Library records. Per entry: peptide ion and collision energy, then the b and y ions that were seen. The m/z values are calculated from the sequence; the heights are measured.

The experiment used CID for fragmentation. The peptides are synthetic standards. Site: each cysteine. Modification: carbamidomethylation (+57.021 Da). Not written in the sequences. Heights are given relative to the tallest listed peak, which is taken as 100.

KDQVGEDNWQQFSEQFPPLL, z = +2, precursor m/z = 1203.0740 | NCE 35
342.239;2 = y3,
439.292;100 = y4,
471.256;2 = b4,
586.360;14 = y5,
657.320;5 = b6,
714.419;3 = y6,
772.347;9 = b7,
843.461;1 = y7,
886.390;4 = b8,
930.493;6 = y8,
983.932;4 = b16 2+,
1032.458;12 = b17 2+,
1072.469;18 = b9,
1077.562;8 = y9,
1080.985;2 = b18 2+,
1137.527;42 = b19 2+,
1328.587;17 = b11,
1333.679;8 = y11,
1475.655;23 = b12,
1519.758;3 = y12,
1562.687;7 = b13,
1633.801;3 = y13,
1691.730;7 = b14,
1748.828;1 = y14,
1819.788;18 = b15,
1934.892;5 = y16,
1966.857;100 = b16

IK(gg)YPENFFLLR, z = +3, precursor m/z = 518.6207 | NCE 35
175.119;2 = y1,
274.681;10 = y4 2+,
288.203;17 = y2,
308.676;3 = b4 2+,
348.216;12 = y5 2+,
356.229;8 = b2,
373.198;16 = b5 2+,
401.287;67 = y3,
405.237;19 = y6 2+,
430.219;32 = b6 2+,
503.753;100 = b7 2+,
548.355;99 = y4,
577.287;35 = b8 2+,
599.816;16 = y9 2+,
616.345;1 = b4,
633.830;10 = b9 2+,
690.372;2 = b10 2+,
695.424;21 = y5,
720.885;2 = y10 2+,
745.388;16 = b5,
809.467;11 = y6,
859.431;19 = b6,
1006.499;6 = b7

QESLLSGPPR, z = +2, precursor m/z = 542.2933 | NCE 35
258.108;7 = b2,
272.172;2 = y2,
345.140;2 = b3,
369.224;34 = y3,
370.227;5 = y7 2+,
413.743;22 = y8 2+,
426.246;64 = y4,
458.225;5 = b4,
513.278;100 = y5,
571.309;7 = b5,
626.362;40 = y6,
658.341;6 = b6,
715.362;5 = b7,
739.446;5 = y7,
826.478;24 = y8

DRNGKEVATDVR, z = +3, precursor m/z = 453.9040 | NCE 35
136.571;2 = b2 2+,
175.119;6 = y1,
195.111;1 = y3 2+,
222.104;1 = b4 2+,
245.635;2 = y4 2+,
272.135;19 = b2,
274.187;100 = y2,
281.153;2 = y5 2+,
286.151;19 = b5 2+,
330.687;7 = y6 2+,
350.672;28 = b6 2+,
386.178;73 = b3,
389.214;22 = y3,
395.209;3 = y7 2+,
400.206;78 = b7 2+,
435.725;77 = b8 2+,
443.200;5 = b4,
459.256;3 = y8 2+,
486.249;22 = b9 2+,
487.767;5 = y9 2+,
490.262;58 = y4,
543.762;81 = b10 2+,
544.788;44 = y10 2+,
561.299;88 = y5,
571.295;15 = b5,
593.297;5 = b11 2+,
622.839;19 = y11 2+,
660.367;17 = y6,
700.337;17 = b6,
789.410;4 = y7,
799.406;6 = b7,
870.443;1 = b8

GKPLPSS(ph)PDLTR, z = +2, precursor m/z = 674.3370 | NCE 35
276.167;5 = y2,
283.176;2 = b3,
374.175;1 = b7 2+,
389.251;13 = y3,
396.261;14 = b4,
428.184;7 = y7 2+,
476.710;41 = y8 2+,
480.215;1 = b9 2+,
493.313;2 = b5,
504.278;2 = y4,
533.252;12 = y9 2+,
536.757;1 = b10 2+,
580.345;39 = b6,
581.779;100 = y10 2+,
587.281;3 = b11 2+,
601.330;36 = y5,
645.826;8 = y11 2+,
747.344;2 = b7,
768.329;2 = y6,
855.361;8 = y7,
952.414;71 = y8,
959.423;11 = b9,
1065.498;5 = y9,
1072.507;4 = b10,
1162.550;19 = y10,
1173.555;3 = b11

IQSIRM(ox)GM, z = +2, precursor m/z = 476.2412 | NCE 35
150.058;1 = y1,
242.150;32 = b2,
312.154;1 = y5 2+,
329.182;5 = b3,
354.115;5 = y3,
355.670;1 = y6 2+,
373.205;2 = b6 2+,
401.716;5 = b7 2+,
419.699;15 = y7 2+,
442.266;1 = b4,
510.216;9 = y4,
598.367;3 = b5,
623.300;9 = y5,
710.332;100 = y6,
745.403;1 = b6,
802.424;2 = b7,
838.391;5 = y7

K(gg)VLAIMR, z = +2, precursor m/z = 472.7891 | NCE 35
175.119;4 = y1,
306.159;26 = y2,
342.214;28 = b2,
419.243;14 = y3,
455.298;31 = b3,
490.281;39 = y4,
526.335;8 = b4,
603.365;100 = y5,
639.419;16 = b5,
702.433;7 = y6,
770.459;5 = b6

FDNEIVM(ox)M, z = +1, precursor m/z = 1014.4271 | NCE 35
297.094;3 = y2,
377.146;4 = b3,
396.162;38 = y3,
506.188;18 = b4,
509.246;18 = y4,
619.272;54 = b5,
638.289;8 = y5,
718.341;100 = b6,
752.332;13 = y6,
865.376;90 = b7,
867.359;2 = y7

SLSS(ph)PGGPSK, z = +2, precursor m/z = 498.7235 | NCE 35
201.123;30 = b2,
288.155;4 = b3,
331.198;4 = y3,
388.219;4 = y4,
398.665;12 = y8 2+,
445.241;2 = y5,
455.154;6 = b4,
542.293;17 = y6,
709.292;8 = y7,
796.324;100 = y8,
850.334;1 = b9

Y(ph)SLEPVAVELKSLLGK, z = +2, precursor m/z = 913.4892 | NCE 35
317.218;4 = y3,
331.069;3 = b2,
430.302;3 = y4,
444.153;4 = b3,
517.334;9 = y5,
529.334;2 = y10 2+,
573.196;10 = b4,
578.869;2 = y11 2+,
627.395;37 = y12 2+,
645.429;8 = y6,
670.248;1 = b5,
691.916;9 = y13 2+,
748.458;7 = y14 2+,
758.513;14 = y7,
769.317;6 = b6,
791.974;3 = y15 2+,
840.354;7 = b7,
887.556;36 = y8,
939.422;9 = b8,
986.624;23 = y9,
1057.662;33 = y10,
1068.465;4 = b9,
1156.730;4 = y11,
1181.549;4 = b10,
1253.783;100 = y12,
1309.644;1 = b11,
1382.825;4 = y13,
1509.760;2 = b13,
1622.844;7 = b14,
1679.866;1 = b15

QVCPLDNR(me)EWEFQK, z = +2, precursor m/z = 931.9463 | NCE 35
275.171;1 = y2,
388.165;10 = b3,
422.240;16 = y3,
499.248;4 = b8 2+,
551.282;7 = y4,
563.769;1 = b9 2+,
575.786;40 = y8 2+,
598.302;3 = b5,
633.299;3 = y9 2+,
656.809;3 = b10 2+,
689.841;4 = y10 2+,
713.329;15 = b6,
721.330;2 = b11 2+,
737.362;20 = y5,
738.367;23 = y11 2+,
794.864;4 = b12 2+,
818.383;64 = y12 2+,
858.894;23 = b13 2+,
866.404;11 = y6,
867.917;46 = y13 2+,
997.488;2 = b8,
1036.521;1 = y7,
1126.531;9 = b9,
1150.564;100 = y8,
1265.591;9 = y9,
1312.610;8 = b10,
1378.675;2 = y10,
1441.653;16 = b11,
1475.728;33 = y11,
1588.721;6 = b12,
1635.758;4 = y12,
1716.780;2 = b13

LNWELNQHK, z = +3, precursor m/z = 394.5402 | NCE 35
228.134;10 = b2,
320.182;9 = y5 2+,
384.704;3 = y6 2+,
477.743;100 = y7 2+,
518.254;3 = b8 2+,
526.273;18 = y4,
534.765;68 = y8 2+,
543.256;2 = b4,
639.357;3 = y5,
768.400;1 = y6

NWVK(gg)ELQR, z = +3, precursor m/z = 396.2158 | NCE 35
175.119;5 = y1,
208.634;3 = y3 2+,
273.156;23 = y4 2+,
301.130;27 = b2,
303.178;19 = y2,
321.672;13 = b4 2+,
386.193;10 = b5 2+,
400.198;2 = b3,
416.262;17 = y3,
442.735;8 = b6 2+,
443.759;100 = y6 2+,
506.764;12 = b7 2+,
536.799;12 = y7 2+,
545.304;15 = y4

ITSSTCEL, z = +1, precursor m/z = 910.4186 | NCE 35
389.203;1 = b4,
421.175;53 = y3,
490.251;8 = b5,
522.223;34 = y4,
609.255;25 = y5,
650.281;30 = b6,
696.287;100 = y6,
779.324;100 = b7,
797.335;26 = y7